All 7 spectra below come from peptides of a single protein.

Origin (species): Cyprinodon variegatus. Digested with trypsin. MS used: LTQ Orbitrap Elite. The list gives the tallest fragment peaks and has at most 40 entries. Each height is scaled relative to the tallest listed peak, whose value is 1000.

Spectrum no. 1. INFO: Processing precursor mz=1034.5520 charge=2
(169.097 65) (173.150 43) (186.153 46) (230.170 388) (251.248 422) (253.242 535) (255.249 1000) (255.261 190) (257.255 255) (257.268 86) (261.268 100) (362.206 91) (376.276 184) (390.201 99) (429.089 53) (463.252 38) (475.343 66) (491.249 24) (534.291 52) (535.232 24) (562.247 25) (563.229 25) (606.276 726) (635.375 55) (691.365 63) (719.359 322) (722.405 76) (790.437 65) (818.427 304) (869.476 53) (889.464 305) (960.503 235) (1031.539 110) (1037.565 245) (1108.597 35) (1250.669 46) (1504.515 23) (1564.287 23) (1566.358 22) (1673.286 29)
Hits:
* [TMT6plex]-C[Carbamidomethyl]TDLVAAAPAFSC[Carbamidomethyl]VK[TMT6plex], firm, 99%
Peak annotations:
y1 376.28
y2 475.34
y3 635.38
y4 722.41
y5 869.48
y7 1037.57
y8 1108.60
y10 1250.67
b1 390.20
b2 491.25
b3 606.28
b4 719.36
b5 818.43
b6 889.46
b7 960.50
b8 1031.54
a1 362.21
a2 463.25
a4 691.37
a5 790.44
int AP 169.10
int PAFSC[Carbamidomethyl] 563.23
tag ion 230.17

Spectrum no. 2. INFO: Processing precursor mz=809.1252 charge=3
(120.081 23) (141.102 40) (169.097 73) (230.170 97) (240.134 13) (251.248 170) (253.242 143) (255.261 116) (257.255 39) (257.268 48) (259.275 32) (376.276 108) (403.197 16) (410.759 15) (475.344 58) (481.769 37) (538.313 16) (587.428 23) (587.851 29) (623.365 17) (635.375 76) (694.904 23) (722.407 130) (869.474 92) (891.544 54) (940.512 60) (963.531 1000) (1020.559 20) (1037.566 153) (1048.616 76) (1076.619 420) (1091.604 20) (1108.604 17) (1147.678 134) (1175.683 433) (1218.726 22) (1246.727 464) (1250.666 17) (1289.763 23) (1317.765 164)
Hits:
* [TMT6plex]-K[TMT6plex]C[Carbamidomethyl]TDLVAAAPAFSC[Carbamidomethyl]VK[TMT6plex], firm, 99%
Peak annotations:
y1 376.28
y2 475.34
y3 635.38
y4 722.41
y5 869.47
y6 940.51
y7 1037.57
y8 1108.60
y10 1250.67
b1 587.43
b4 963.53
b5 1076.62
b6 1175.68
b7 1246.73
b8 1317.77
b9(2+) 694.90
a7 1218.73
a8 1289.76
int AP-CO 141.10
int AP 169.10
int AAP 240.13
int PAFS 403.20
imm F 120.08
tag ion 230.17

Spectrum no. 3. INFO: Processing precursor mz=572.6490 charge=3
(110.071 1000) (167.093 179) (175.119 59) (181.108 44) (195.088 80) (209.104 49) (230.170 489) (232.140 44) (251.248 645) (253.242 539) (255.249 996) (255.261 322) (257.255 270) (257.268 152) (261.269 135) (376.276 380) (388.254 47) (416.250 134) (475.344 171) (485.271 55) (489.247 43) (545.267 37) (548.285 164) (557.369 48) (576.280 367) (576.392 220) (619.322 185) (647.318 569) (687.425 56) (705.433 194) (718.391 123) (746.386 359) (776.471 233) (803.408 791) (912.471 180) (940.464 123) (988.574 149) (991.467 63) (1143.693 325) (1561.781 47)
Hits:
* [TMT6plex]-WC[Carbamidomethyl]AVGHAETVK[TMT6plex], firm, 99%
Peak annotations:
y1 376.28
y2 475.34
y3 576.39
y4 705.43
y5 776.47
b1 416.25
b2 576.28
b3 647.32
b4 746.39
b5 803.41
b6 940.46
y4-H2O 687.43
a1 388.25
a2 548.29
a3 619.32
a4 718.39
a6 912.47
int GH-CO 167.09
int HA-CO 181.11
int GH 195.09
int HA 209.10
imm H 110.07
tag ion 230.17

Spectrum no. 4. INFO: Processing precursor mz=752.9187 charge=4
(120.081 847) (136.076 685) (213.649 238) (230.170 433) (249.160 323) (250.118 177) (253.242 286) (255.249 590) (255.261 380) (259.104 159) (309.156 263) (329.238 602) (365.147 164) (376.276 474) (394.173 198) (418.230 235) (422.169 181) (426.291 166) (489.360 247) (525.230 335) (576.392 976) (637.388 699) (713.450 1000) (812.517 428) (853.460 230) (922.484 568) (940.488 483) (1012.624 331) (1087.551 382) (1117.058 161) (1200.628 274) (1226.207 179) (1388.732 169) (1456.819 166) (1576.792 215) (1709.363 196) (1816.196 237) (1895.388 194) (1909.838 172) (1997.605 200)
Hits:
* [TMT6plex]-VPPNTDSFLYLGSNYVSIVHSLK[TMT6plex], firm, 99%
Peak annotations:
y1 376.28
y2 489.36
y3 576.39
y4 713.45
y5 812.52
y7 1012.62
b1 329.24
b2 426.29
b4 637.39
b6 853.46
b7 940.49
b8 1087.55
b9 1200.63
b7-H2O 922.48
int GSN 259.10
int PPN 309.16
int SNY 365.15
int GSNY 422.17
int PPNTD 525.23
imm F 120.08
imm Y 136.08
tag ion 230.17

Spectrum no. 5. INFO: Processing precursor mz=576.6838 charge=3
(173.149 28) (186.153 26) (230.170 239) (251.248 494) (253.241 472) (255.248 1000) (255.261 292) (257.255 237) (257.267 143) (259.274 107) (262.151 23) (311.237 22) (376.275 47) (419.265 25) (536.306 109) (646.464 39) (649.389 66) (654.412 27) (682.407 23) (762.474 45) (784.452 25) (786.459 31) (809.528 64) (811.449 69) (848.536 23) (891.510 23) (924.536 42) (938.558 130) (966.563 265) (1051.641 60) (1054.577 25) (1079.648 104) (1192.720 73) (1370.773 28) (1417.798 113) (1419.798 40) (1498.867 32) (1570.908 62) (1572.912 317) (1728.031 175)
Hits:
* [TMT6plex]-SK[TMT6plex]YELLC[Carbamidomethyl]K[TMT6plex], firm, 99%
Peak annotations:
y1 376.28
y2 536.31
y3 649.39
y4 762.47
y5 891.51
y6 1054.58
b3(2+) 419.27
b4 966.56
b5 1079.65
a2 646.46
a3 809.53
precursor 1728.03
tag ion 230.17

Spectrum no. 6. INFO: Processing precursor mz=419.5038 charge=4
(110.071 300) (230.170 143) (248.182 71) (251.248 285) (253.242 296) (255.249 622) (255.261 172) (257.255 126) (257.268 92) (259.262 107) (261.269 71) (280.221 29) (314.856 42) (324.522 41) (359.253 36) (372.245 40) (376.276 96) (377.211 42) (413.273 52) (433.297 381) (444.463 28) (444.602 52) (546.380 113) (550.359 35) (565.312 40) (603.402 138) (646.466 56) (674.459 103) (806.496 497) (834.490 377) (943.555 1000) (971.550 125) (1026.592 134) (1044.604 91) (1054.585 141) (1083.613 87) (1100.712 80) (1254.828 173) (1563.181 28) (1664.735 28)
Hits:
* [TMT6plex]-K[TMT6plex]SC[Carbamidomethyl]HTGLGK[TMT6plex], firm, 99%
Peak annotations:
y1 376.28
y2 433.30
y3 546.38
y4 603.40
b2 674.46
b3 834.49
b4 971.55
b4(3+) 324.52
b6(2+) 565.31
b6(3+) 377.21
b5-H2O 1054.59
a2 646.47
a3 806.50
a4 943.56
imm H 110.07
tag ion 230.17

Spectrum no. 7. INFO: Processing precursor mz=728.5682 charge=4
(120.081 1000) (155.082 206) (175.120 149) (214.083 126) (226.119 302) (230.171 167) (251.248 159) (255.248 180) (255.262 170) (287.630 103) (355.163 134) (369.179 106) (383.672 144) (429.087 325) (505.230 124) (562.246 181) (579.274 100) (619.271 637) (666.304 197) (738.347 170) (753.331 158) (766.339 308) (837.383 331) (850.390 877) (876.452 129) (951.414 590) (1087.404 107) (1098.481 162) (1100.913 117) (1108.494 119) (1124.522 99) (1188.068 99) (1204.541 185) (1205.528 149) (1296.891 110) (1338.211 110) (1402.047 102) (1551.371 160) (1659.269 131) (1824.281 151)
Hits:
* [TMT6plex]-DC[Carbamidomethyl]NFANFFSSGC[Carbamidomethyl]APGAEPSSPFC[Carbamidomethyl]R, firm, 99%
Peak annotations:
y1 175.12
y4 579.27
y5 666.30
y6 753.33
y7 850.39
y11 1204.54
b2 505.23
b3 619.27
b4 766.34
b5 837.38
b6 951.41
b7 1098.48
y4-NH3 562.25
a4 738.35
int PG 155.08
int APG 226.12
int PGAE 355.16
int PSSP 369.18
imm F 120.08
tag ion 230.17

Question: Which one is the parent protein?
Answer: Serotransferrin (A0A3Q2DRA0).

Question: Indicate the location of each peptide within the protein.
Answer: KCTDLVAAAPAFSCVK (36-51), CTDLVAAAPAFSCVK (37-51), KSCHTGLGK (124-132), SKYELLCK (228-235), VPPNTDSFLYLGSNYVSIVHSLK (306-328), WCAVGHAETVK (342-352), DCNFANFFSSGCAPGAEPSSPFCR (475-498).

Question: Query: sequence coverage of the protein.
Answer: 13% (91 of 689 residues).